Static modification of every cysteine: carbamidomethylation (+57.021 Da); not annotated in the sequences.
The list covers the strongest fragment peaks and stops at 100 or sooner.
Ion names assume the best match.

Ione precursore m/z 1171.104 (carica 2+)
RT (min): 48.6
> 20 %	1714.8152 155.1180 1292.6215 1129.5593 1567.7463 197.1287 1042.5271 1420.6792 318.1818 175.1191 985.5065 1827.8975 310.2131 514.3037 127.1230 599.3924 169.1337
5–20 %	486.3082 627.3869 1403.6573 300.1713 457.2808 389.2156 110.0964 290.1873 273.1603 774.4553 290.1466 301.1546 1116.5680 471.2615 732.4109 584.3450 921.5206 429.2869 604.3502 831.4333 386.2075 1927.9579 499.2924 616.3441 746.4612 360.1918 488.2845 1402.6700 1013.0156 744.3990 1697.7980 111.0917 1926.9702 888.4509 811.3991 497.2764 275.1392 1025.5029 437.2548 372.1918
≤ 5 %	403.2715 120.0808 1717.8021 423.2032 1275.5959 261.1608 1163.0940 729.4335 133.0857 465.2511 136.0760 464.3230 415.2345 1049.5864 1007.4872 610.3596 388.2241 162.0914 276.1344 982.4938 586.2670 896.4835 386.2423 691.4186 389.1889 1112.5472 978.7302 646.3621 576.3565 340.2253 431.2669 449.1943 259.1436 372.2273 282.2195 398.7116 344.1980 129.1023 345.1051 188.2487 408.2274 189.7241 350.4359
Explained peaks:
y1 +R: 175.1191
y2 +D: 290.1466
y3 +V: 389.2156
y4 +V: 488.2845
y5 +Q: 616.3441
y6 +Q: 744.3990
y7 +S: 831.4333
y8 +G: 888.4509
y9 +P: 985.5065
y10 +G: 1042.5271
y11 +S: 1129.5593
y12 +Y: 1292.6215
y13 +Q: 1420.6792
y14 +F: 1567.7463
y15 +F: 1714.8152
y16 +I: 1827.8975
y17 +V: 1926.9702
b1 +[Delta:H(2)C(2)]-K: 155.1180
b2 +Y: 318.1818
b3 +P: 415.2345
b4 +V: 514.3037
b5 +I: 627.3869
b6 +F: 774.4553
b7 +F: 921.5206
b8 +Q: 1049.5864
y3-17: 372.1918
y4-17: 471.2615
y10-17: 1025.5029
y12-17: 1275.5959
y13-18: 1402.6700
y13-17: 1403.6573
y15-17: 1697.7980
b2-18: 300.1713
b2-17: 301.1546
b4-17: 497.2764
b5-17: 610.3596
a1: 127.1230
a2: 290.1873
a4: 486.3082
a5: 599.3924
a6: 746.4612
internal-PV-28: 169.1337
internal-PV: 197.1287
internal-IF: 261.1608
internal-FQ: 276.1344
internal-PVI: 310.2131
internal-YPV: 360.1918
internal-IFF: 408.2274
internal-FFQ: 423.2032
internal-PVIF: 457.2808
internal-FFQY: 586.2670
internal-PVIFF: 604.3502
internal-PVIFFQ: 732.4109
imm F: 120.0808
imm Y: 136.0760
y17+i: 1927.9579
Best candidate: [Delta:H(2)C(2)]-KYPVIFFQYSGPGSQQVVDR - strong, 85%
Modified residues: an acetaldehyde adduct on the N-terminus | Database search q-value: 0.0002 | Measured neutral mass: 2340.193 Da | Order taken from the database: none

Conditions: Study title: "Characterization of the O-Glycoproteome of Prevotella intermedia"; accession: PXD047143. Sample origin: Prevotella intermedia ATCC 25611 = DSM 20706. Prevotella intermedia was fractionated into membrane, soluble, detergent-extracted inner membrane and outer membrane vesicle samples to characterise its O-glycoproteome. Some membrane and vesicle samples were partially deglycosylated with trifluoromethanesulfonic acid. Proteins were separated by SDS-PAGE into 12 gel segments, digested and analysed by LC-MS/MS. Sample details: strain: ATCC 25611. Proteins were proteolysed with trypsin. MS instrument: Orbitrap Fusion Lumos.